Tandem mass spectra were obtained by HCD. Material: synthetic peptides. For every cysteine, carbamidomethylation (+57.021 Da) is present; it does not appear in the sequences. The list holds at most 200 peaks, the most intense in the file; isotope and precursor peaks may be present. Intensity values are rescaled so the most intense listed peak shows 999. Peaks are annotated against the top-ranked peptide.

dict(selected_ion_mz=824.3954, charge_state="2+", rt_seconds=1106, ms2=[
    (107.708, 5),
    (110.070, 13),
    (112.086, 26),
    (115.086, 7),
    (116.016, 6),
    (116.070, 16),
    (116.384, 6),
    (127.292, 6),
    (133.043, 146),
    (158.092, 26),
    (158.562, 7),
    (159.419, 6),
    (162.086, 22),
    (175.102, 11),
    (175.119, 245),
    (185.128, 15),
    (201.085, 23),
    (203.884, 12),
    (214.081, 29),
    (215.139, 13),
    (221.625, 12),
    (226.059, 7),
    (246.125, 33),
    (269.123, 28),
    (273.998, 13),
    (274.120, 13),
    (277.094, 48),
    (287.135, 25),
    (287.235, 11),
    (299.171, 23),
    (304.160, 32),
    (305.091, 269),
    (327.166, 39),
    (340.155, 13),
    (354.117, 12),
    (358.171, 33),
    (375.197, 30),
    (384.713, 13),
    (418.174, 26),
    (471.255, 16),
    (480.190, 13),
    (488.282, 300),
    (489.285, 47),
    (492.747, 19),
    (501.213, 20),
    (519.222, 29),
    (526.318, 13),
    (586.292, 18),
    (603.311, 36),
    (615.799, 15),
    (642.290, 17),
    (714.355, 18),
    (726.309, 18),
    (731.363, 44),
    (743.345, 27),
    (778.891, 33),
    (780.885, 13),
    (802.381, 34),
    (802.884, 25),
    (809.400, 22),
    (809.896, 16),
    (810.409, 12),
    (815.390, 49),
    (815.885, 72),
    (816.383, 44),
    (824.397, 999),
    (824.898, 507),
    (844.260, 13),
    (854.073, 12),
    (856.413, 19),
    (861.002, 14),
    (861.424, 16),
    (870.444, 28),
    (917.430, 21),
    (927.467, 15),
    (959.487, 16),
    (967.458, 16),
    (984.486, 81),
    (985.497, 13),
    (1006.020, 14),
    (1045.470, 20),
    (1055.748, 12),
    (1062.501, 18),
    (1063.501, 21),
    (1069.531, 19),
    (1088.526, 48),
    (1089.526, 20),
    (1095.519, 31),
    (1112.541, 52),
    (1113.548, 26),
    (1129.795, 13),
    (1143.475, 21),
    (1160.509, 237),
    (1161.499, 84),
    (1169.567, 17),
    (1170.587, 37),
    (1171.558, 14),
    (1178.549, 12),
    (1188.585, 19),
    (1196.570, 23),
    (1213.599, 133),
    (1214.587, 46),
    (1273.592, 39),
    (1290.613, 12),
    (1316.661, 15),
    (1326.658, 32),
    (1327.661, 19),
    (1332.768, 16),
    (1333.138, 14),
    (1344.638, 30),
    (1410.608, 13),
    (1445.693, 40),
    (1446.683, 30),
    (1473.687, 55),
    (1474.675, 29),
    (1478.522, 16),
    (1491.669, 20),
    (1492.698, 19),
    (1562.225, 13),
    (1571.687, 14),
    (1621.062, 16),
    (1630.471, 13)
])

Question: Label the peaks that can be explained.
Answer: y1 (175.119) | y2 (304.160) | y3 (375.197) | y4 (488.282) | y5 (603.311) | y6 (731.363) | y13²⁺ (780.885) | b3 (305.091) | b4 (418.174) | b5 (519.222) | b8 (917.430) | b9 (1045.470) | b10 (1160.509) | b11 (1273.592) | b12 (1344.638) | b13 (1473.687) | y1-NH3 (158.092) | y2-NH3 (287.135) | y3-NH3 (358.171) | y4-NH3 (471.255) | y7-NH3 (870.444) | y8-NH3 (984.486) | y8-NH3²⁺ (492.747) | y9-NH3 (1112.541) | y10-NH3 (1213.599) | y11-NH3 (1326.658) | b5-H2O (501.213) | b10-NH3 (1143.475) | a3 (277.094) | precursor-H2O²⁺ (815.390) | precursor-NH3²⁺ (815.885) | precursor²⁺ (824.397) | int LA (185.128) | int AE (201.085) | int IT (215.139) | int CI-CO (246.125) | int CI (274.120) | imm(R-NH3) (112.086) | imm(C(cam)) (133.043) | y4 isotope (489.285) | precursor-NH3²⁺ isotope (816.383) | precursor²⁺ isotope (824.898) | y8-NH3 isotope (985.497) | y9-NH3 isotope (1113.548) | y11-NH3 isotope (1327.661)

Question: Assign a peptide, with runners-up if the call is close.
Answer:
  SGCITQNRQDLAER, very strong